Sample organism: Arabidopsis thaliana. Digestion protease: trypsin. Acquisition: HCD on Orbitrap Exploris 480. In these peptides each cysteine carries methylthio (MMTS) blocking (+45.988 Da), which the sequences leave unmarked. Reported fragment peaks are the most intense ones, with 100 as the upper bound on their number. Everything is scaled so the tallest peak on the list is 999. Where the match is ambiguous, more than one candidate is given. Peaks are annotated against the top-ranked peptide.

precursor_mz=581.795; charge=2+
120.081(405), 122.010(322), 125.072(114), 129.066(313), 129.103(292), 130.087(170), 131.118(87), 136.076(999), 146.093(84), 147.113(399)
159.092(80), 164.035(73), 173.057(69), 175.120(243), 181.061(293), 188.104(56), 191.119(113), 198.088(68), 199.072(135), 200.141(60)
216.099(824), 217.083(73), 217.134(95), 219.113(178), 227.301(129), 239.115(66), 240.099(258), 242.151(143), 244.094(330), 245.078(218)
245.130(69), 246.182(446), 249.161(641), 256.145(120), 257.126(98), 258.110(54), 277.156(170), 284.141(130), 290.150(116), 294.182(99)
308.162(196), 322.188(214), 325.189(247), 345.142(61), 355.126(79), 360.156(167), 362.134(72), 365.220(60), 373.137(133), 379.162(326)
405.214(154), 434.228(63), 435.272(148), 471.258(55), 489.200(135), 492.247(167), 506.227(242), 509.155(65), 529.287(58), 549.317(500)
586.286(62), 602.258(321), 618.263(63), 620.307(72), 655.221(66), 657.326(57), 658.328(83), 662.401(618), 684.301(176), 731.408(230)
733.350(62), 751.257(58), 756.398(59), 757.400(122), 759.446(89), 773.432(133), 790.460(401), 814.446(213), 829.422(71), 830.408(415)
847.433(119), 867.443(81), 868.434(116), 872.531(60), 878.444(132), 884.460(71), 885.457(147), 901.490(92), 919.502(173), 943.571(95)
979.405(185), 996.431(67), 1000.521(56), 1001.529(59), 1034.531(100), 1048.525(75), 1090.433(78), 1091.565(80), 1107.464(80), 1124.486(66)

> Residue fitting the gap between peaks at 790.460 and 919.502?
Difference 129.042, in line with glutamate (E) (residue mass 129.043).

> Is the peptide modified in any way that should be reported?
No, none.

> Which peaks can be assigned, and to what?
y1 +R 175.12, y2 +F 322.19, y3 +L 435.27, y4 +N 549.32, y5 +L 662.40, y6 +Q 790.46, y7 +E 919.50, y8 +D 1034.53, b2 +AG 129.07, b3 +D 244.09, b4 +E 373.14, y6-NH3 773.43, y7-H2O 901.49, b4-H2O 355.13, a3 216.10, a4 345.14, Imm-F 120.08

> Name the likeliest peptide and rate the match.
AGDEQLNLFR 99%

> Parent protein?
Glycine--tRNA ligase, mitochondrial 1 (At1g29880, O23627), residues 599 to 608; the same sequence is also encoded elsewhere (other genes: 3).

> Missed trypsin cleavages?
No missed sites.

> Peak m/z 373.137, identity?
You are looking at b4 at m/z 373.137, which corresponds to the first 4 residues (AGDE), charge 1+.

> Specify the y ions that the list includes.
y1, y2, y3, y4, y5, y6, y7 and y8.